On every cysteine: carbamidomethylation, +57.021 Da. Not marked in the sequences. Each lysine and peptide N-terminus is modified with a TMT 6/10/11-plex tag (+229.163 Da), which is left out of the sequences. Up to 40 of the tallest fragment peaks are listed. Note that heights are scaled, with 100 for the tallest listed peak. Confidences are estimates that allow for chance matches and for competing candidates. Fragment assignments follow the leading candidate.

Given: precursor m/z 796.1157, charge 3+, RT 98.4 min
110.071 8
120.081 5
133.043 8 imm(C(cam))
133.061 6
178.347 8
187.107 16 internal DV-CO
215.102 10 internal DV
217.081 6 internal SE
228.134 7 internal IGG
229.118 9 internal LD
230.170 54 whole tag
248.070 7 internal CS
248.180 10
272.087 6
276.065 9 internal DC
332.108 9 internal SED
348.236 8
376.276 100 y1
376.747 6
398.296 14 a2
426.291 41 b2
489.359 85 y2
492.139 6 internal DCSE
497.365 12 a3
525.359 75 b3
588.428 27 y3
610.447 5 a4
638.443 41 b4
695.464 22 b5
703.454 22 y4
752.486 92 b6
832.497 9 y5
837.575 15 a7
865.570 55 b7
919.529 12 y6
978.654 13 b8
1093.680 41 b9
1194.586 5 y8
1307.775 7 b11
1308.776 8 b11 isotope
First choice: PVVIGGLLDVDCSEDVIK
Certainty: secure
PTMs: only the fixed ones
Monoisotopic mass: 2385.3231 Da
Observed mass: 2385.325 Da
Termini: one end was not made by the enzyme
Order taken from the database: P1-V2

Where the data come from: Species listed for the study: Homo sapiens and Mus musculus. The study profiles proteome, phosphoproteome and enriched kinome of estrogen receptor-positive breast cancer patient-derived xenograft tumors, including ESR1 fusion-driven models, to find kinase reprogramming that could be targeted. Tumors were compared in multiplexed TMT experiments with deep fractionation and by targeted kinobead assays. Sample details: material: patient-derived xenograft tumor; clinical group: ER-positive breast cancer; fraction: 05. Protease: trypsin. Mass spectrometer: LTQ Orbitrap. Fragmentation method: HCD.